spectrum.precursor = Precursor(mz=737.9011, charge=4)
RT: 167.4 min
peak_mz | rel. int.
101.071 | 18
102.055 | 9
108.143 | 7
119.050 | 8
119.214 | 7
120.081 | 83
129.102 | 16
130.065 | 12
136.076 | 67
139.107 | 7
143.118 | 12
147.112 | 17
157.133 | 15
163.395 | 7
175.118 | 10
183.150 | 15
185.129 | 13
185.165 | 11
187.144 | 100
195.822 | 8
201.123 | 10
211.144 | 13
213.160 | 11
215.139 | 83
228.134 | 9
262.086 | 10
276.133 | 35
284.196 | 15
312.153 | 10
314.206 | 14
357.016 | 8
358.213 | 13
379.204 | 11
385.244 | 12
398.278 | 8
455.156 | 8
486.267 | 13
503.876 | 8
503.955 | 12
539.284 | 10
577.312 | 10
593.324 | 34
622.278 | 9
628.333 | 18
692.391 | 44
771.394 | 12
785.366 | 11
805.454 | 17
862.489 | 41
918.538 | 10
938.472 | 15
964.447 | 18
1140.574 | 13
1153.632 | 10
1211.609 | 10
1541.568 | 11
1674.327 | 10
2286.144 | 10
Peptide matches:
#1 TIVAINKDPEAPIFQVADYGIVADLFK as its M+1 isotope | 0.70
#2 TIVAIN[Deamidated]KDPEAPIFQVADYGIVADLFK | 0.15
A deamidated peptide is hard to tell from a heavier isotope of the unmodified one.
Protein match: Electron transfer flavoprotein subunit alpha, mitochondrial (ETFA, P13804)
Assigned peaks for the leading candidate:
101.07  immonium Q
102.06  immonium E
120.08  immonium F
129.10  y1-H2O+
136.08  immonium Y
147.11  y1+
183.15  int. PI-CO
185.17  int. IV-CO
187.14  a2+
211.14  int. PI
213.16  int. IV
215.14  b2+
228.13  int. IN
276.13  int. FQ
284.20  int. IVA
314.21  b3+
385.24  b4+
486.27  int. PIFQ
593.32  y5+
692.39  y6+
862.49  y8+
1140.57  y10+
1211.61  y11+

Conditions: The sample material stems from Homo sapiens. CD34+ peripheral blood cells expanded and differentiated to CFU-E, growth-factor deprived, lysed in RIPA buffer; whole-cell lysate digested, fractionated, label-free LC-MS/MS on Q Exactive; proteomic ruler copy numbers. Conditions of this sample: strain: primary erythroid progenitor (CFU-E) cells; material: whole cell lysate; clinical group: healthy donor; treatment: unstimulated, growth factor deprived; method: label-free LC-MS/MS, Q Exactive. The enzyme used for digestion was trypsin. How were the ions fragmented? By HCD.